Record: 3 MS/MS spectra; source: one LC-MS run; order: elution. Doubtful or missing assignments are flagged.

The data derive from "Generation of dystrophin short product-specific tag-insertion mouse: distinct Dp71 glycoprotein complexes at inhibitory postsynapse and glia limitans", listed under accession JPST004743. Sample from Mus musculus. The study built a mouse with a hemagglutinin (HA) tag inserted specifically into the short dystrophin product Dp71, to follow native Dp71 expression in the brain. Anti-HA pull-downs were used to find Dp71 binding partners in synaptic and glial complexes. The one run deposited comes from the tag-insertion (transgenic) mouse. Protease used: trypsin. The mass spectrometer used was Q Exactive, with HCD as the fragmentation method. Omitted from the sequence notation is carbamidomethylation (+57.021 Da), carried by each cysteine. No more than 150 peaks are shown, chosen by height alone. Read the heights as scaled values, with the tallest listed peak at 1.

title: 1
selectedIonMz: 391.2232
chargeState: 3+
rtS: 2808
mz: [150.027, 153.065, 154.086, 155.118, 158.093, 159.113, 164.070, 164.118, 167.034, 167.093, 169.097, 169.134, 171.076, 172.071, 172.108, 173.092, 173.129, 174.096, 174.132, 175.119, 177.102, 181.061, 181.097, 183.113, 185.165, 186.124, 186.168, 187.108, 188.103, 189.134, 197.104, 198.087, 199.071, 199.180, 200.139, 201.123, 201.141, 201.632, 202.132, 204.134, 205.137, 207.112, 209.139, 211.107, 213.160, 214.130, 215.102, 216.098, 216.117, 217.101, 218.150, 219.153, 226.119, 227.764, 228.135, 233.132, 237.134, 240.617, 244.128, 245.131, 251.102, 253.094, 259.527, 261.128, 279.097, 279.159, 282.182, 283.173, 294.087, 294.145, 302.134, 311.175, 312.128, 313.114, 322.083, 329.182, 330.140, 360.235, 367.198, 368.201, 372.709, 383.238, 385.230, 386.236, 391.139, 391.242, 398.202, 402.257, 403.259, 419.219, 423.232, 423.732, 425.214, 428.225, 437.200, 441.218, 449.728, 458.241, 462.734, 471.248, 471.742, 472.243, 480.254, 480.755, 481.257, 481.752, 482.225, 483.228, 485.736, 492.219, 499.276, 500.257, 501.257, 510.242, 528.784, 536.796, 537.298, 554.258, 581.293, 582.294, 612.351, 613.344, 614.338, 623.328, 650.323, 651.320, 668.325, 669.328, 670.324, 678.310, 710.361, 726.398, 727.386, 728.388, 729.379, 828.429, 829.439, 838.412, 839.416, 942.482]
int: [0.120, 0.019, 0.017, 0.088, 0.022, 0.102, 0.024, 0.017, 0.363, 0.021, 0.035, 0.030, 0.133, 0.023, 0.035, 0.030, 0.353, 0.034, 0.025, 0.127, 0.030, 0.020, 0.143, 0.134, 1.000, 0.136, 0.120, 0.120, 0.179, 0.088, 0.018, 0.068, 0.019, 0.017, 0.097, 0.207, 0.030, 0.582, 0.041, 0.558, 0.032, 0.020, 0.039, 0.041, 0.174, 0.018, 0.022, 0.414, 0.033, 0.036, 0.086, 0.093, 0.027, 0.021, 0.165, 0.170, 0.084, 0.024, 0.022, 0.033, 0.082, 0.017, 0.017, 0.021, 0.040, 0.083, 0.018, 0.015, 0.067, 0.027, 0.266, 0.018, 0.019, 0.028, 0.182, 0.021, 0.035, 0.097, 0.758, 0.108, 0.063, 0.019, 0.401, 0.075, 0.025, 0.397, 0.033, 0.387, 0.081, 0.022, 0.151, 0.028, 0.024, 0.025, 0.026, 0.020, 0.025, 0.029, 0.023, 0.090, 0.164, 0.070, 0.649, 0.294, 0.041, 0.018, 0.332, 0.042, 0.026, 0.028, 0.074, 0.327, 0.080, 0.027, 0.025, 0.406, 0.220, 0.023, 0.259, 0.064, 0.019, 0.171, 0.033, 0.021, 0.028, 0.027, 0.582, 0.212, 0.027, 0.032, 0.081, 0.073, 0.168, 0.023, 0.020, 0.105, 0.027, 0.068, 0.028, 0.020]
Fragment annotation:
y1	175.119
y3	402.257
y3++	201.632
y6++	372.709
y7++	423.232
y8++	480.254
y9++	536.796
b2	213.160
b9++	499.276
y1-NH3	158.093
y3-NH3	385.230
y4-NH3	500.257
y5-H2O	612.351
y5-NH3	613.344
y6-H2O	726.398
y6-NH3	727.386
y7-NH3	828.429
y8-NH3	942.482
y8-H2O++	471.248
y8-NH3++	471.742
a2	185.165
internal NTN-H2O	312.128
internal LNT	329.182
internal NTN	330.140
a2 isotope	186.168
y3++ isotope	202.132
y3-NH3 isotope	386.236
y3 isotope	403.259
y7++ isotope	423.732
y8-NH3++ isotope	472.243
y8++ isotope	480.755
y8++ 2nd isotope	481.257
y4-NH3 isotope	501.257
y9++ isotope	537.298
y6-NH3 isotope	728.388
y7-NH3 isotope	829.439
Interpretation: VLNTNIDGR(+14.02)R (confidence 70%); VLNTNIDGRR(+14.02) (confidence 15%)

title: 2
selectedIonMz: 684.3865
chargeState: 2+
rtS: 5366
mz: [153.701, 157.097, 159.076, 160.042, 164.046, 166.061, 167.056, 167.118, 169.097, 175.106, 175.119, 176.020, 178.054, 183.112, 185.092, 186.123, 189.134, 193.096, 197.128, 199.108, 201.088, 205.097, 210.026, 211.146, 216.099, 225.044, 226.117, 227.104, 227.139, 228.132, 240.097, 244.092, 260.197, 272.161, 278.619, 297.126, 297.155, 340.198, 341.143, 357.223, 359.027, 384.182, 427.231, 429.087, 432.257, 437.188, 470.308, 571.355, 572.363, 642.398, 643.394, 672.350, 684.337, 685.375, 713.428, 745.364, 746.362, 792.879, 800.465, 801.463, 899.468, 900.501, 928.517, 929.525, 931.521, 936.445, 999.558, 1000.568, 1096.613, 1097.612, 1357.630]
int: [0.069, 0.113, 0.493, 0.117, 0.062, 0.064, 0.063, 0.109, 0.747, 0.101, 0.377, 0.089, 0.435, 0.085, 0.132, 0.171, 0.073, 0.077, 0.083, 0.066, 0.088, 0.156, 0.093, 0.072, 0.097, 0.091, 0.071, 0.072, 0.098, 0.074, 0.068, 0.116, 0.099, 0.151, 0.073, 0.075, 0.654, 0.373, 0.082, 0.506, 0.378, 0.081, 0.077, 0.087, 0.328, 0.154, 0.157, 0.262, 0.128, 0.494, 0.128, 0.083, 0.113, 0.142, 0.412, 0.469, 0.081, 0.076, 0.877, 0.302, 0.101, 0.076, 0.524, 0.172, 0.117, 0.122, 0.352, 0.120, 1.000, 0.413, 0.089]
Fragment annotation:
y1	189.134
y3	357.223
y4	470.308
y5	571.355
y6	642.398
y7	713.428
y8	800.465
y9	928.517
y10	999.558
y11	1096.613
b2	159.076
b3	272.161
y3-NH3	340.198
internal PA	169.097
internal QS	216.099
internal PAQ	297.155
y5 isotope	572.363
y8 isotope	801.463
y9 isotope	929.525
y10 isotope	1000.568
y11 isotope	1097.612
Interpretation: SALPAQSAATLPAR(+14.02) (confidence 80%)

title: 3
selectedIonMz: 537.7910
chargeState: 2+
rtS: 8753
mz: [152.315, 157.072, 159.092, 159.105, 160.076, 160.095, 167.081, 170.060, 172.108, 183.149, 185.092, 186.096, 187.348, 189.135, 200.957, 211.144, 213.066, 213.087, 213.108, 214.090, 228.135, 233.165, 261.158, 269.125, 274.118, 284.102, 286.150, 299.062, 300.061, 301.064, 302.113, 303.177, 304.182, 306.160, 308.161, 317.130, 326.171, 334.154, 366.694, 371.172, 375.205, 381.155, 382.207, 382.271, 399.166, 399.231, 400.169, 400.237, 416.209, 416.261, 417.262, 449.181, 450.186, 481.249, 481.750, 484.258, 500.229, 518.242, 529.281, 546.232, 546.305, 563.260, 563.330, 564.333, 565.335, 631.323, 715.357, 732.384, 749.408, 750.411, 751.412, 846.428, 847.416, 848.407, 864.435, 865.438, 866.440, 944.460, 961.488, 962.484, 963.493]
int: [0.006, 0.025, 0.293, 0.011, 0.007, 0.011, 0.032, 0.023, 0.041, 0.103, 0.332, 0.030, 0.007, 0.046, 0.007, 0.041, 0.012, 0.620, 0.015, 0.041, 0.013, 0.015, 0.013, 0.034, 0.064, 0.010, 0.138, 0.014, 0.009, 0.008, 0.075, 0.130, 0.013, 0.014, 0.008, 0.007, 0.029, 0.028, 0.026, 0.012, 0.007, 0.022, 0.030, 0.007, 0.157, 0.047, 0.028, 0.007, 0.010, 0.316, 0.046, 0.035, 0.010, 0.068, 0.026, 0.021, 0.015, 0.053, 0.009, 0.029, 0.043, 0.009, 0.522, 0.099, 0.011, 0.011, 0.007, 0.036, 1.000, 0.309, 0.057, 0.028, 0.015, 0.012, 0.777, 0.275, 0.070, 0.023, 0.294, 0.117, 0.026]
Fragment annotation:
y1	189.135
y2	303.177
y3	416.261
y4	563.330
y5	749.408
y5++	375.205
y6	864.435
y7	961.488
y7++	481.249
b2	211.144
b3	326.171
y1-NH3	172.108
y2-NH3	286.150
y3-NH3	399.231
y4-NH3	546.305
y5-NH3	732.384
y5-NH3++	366.694
y6-H2O	846.428
y6-NH3	847.416
y7-NH3	944.460
b3-H2O	308.161
a2	183.149
p-NH3++	529.281
internal PD-CO	185.092
internal PD	213.087
internal LN	228.135
internal FL-CO	233.165
internal FL	261.158
internal DW-CO	274.118
internal DW	302.113
internal WF-CO	306.160
internal WF	334.154
internal PDW	399.166
internal DWF	449.181
internal PDWF	546.232
immonium W	159.092
immonium W isotope	160.095
internal PD-CO isotope	186.096
internal PD isotope	214.090
y2 isotope	304.182
internal PDW isotope	400.169
y3-NH3 isotope	400.237
y3 isotope	417.262
internal DWF isotope	450.186
y7++ isotope	481.750
y4 isotope	564.333
y4 2nd isotope	565.335
y5 isotope	750.411
y5 2nd isotope	751.412
y6 isotope	865.438
y6 2nd isotope	866.440
y7 isotope	962.484
y7 2nd isotope	963.493
Interpretation: IPDWFLNR(+14.02) (confidence 90%)
Elemental formula: C52H75N13O12
Mass error: +1.5 ppm